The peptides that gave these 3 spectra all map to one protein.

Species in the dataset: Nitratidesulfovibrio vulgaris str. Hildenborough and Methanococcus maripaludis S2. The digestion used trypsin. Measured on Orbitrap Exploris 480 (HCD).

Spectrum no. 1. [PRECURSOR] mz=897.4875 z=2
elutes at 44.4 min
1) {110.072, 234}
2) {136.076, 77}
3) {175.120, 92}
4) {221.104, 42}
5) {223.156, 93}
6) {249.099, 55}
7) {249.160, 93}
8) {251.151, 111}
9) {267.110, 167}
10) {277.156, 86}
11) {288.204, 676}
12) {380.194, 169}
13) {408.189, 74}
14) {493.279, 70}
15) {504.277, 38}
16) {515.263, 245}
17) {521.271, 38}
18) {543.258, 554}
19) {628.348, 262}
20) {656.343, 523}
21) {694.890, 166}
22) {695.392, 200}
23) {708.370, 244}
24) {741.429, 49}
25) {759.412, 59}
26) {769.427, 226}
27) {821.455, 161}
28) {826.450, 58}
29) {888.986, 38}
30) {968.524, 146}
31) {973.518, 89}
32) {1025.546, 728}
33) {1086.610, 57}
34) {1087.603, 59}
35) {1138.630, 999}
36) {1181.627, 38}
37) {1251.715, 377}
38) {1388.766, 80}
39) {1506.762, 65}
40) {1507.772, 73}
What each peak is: 175.120 is y1; 288.204 is y2; 504.277 is y4; 708.370 is y6; 821.455 is y7; 968.524 is y8; 1025.546 is y9; 1138.630 is y10; 1251.715 is y11; 1388.766 is y12; 694.890 is y12++; 759.412 is y13++; 277.156 is b2; 543.258 is b4; 656.343 is b5; 769.427 is b6; 826.450 is b7; 973.518 is b8; 1086.610 is b9; 1506.762 is b13; 249.160 is a2; 515.263 is a4; 628.348 is a5; 741.429 is a6; 223.156 is int HI-CO; 249.099 is int EH-H2O; 251.151 is int HI; 267.110 is int EH; 380.194 is int LEH; 493.279 is int LEHI; 110.072 is immonium H; 136.076 is immonium Y; 695.392 is y12++ isotope; 1507.772 is b13 isotope
Peptide candidates:
* YLEHILGFIGFTDIR, 0.99

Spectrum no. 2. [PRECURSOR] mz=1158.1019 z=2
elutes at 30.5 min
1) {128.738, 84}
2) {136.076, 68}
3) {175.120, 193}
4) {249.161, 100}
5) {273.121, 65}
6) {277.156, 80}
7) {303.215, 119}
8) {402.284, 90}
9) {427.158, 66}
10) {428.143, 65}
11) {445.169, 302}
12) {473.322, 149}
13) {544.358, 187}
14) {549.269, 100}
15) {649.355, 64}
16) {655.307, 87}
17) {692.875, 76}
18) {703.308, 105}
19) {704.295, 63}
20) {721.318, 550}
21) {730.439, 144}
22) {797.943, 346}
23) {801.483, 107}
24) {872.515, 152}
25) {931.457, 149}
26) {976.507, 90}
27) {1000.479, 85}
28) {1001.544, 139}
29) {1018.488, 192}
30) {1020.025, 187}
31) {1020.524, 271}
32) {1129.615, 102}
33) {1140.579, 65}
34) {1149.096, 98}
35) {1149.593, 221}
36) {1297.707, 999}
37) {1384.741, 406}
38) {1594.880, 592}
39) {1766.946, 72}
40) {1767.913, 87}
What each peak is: 175.120 is y1; 303.215 is y2; 402.284 is y3; 473.322 is y4; 544.358 is y5; 730.439 is y6; 801.483 is y7; 872.515 is y8; 1129.615 is y10; 1297.707 is y12; 649.355 is y12++; 1384.741 is y13; 692.875 is y13++; 1594.880 is y15; 797.943 is y15++; 976.507 is y19++; 1020.025 is y20++; 277.156 is b2; 549.269 is b5; 721.318 is b7; 931.457 is b9; 1018.488 is b10; 703.308 is b7-H2O; 704.295 is b7-NH3; 1000.479 is b10-H2O; 249.161 is a2; 1149.096 is prec-H2O++; 1149.593 is prec-NH3++; 273.121 is int SGQ; 136.076 is immonium Y; 1020.524 is y20++ isotope
Peptide candidates:
* YLSGQGDPLSPAQEAAWAAVKR, 0.99

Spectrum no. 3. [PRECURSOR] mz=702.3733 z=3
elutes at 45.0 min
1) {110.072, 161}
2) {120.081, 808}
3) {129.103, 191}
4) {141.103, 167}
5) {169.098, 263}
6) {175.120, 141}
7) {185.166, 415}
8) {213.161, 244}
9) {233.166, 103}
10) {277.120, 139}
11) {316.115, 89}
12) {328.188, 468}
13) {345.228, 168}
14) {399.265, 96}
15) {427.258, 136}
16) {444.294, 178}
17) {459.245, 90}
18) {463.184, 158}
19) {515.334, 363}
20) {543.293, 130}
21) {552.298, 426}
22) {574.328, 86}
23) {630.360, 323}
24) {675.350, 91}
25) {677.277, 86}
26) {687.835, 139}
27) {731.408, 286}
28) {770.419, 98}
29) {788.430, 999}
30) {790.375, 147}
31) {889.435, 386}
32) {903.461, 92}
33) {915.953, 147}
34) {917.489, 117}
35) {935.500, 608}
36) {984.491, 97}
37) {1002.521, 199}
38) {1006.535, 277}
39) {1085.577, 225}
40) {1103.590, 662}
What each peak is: 175.120 is y1; 345.228 is y3; 444.294 is y4; 515.334 is y5; 630.360 is y6; 731.408 is y7; 788.430 is y8; 935.500 is y9; 1006.535 is y10; 1103.590 is y11; 552.298 is y11++; 213.161 is b2; 328.188 is b3; 427.258 is b4; 574.328 is b5; 889.435 is b8; 1002.521 is b9; 770.419 is y8-H2O; 917.489 is y9-H2O; 459.245 is y9-H2O++; 1085.577 is y11-H2O; 543.293 is y11-H2O++; 185.166 is a2; 399.265 is a4; 141.103 is int PA-CO; 169.098 is int PA; 277.120 is int FE; 316.115 is int EAD; 463.184 is int FEAD; 120.081 is immonium F
Peptide candidates:
* VLDVFEADLPAFGTDAVVAR, 0.99

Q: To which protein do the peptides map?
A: FMN-dependent NADH:quinone oxidoreductase (azoR, Q728Q5, Nitratidesulfovibrio vulgaris).

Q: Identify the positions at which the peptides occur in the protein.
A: VLDVFEADLPAFGTDAVVAR (40-59), YLSGQGDPLSPAQEAAWAAVKR (60-81), YLEHILGFIGFTDIR (162-176).

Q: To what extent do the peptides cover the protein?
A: The covered part amounts to 57 of 209 residues (27%).